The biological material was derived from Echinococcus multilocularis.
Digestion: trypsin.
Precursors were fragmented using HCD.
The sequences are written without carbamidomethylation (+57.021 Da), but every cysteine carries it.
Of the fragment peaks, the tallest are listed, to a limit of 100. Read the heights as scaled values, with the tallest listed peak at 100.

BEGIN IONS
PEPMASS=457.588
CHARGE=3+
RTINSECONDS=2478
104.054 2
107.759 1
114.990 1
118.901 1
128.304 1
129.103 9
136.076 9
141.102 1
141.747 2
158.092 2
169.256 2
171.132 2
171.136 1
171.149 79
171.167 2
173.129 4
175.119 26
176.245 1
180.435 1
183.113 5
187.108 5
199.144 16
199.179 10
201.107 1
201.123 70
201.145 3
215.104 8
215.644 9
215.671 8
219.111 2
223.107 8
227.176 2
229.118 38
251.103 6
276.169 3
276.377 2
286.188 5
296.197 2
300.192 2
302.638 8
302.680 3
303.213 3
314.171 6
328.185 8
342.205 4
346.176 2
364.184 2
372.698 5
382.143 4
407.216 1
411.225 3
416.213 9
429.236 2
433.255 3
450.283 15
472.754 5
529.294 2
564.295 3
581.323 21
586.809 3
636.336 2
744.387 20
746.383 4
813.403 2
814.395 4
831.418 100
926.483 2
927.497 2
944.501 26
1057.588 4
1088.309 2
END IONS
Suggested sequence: VVDLISYMFKR
Certainty: 0.99
Other possibilities: nothing close
Molecular formula: C64H103N15O16S | Backbone bonds with an ion: 9 of 10 | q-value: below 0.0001 | Protein's organism: Echinococcus multilocularis | Measured neutral mass: 1369.742 Da | Residues the ladder does not order: none
Peak assignments: 831.418: y6 | 171.149: a2 | 201.123: int(IS) | 229.118: int(DL) | 944.501: y7 | 175.119: y1 | 581.323: y4 | 744.387: y5 | 199.144: b2 | 450.283: y3 | 199.179: int(LI-CO) | 136.076: Imm-Y | 416.213: y6^2+ | 328.185: int(VDL) | 215.104: int(VD) | 223.107: int(SY-CO) | 314.171: b3 | 251.103: int(SY) | 372.698: y5^2+ | 286.188: y2-NH3 | 187.108: int(VD-CO) | 183.113: int(IS-H2O) | 472.754: y7^2+ | 342.205: int(DLI) | 382.143: int(SYM) | 814.395: y6-NH3 | 173.129: int(IS-CO) | 1057.588: y8 | 433.255: y3-NH3 | 276.169: int(FK) | 303.213: y2 | 586.809: y9^2+ | 564.295: y4-NH3 | 364.184: y5-NH3^2+ | 104.054: Imm-M | 529.294: y8^2+ | 158.092: y1-NH3 | 227.176: int(LI) | 813.403: y6-H2O | 926.483: y7-H2O | 429.236: int(DLIS)